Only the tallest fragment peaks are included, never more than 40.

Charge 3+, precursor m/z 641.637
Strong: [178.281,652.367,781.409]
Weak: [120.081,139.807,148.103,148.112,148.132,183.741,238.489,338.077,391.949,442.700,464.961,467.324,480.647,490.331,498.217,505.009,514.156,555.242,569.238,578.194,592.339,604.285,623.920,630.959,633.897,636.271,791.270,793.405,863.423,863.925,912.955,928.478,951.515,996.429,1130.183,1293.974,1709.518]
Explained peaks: 120.081 is imm F | 498.217 is b8++ | 636.271 is b10++ | 652.367 is y5+ | 781.409 is y6+ | 928.478 is y7+
Sequence: M[Oxidation]PHNLEEQFEIYTQK
Confidence: 0.60
Next best: none found
Precursor neutral mass: 1921.889 Da

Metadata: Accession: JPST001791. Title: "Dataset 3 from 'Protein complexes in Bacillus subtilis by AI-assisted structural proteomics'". The biological material was derived from Bacillus subtilis subsp. subtilis str. 168. Conditions of this sample: strain: 168; material: cells, soluble proteome; treatment: in-cell crosslinking with DSSO; extract: crosslinked peptides enriched by cation exchange and size exclusion chromatography. Digestion enzyme: trypsin. Recorded on Orbitrap Fusion Lumos.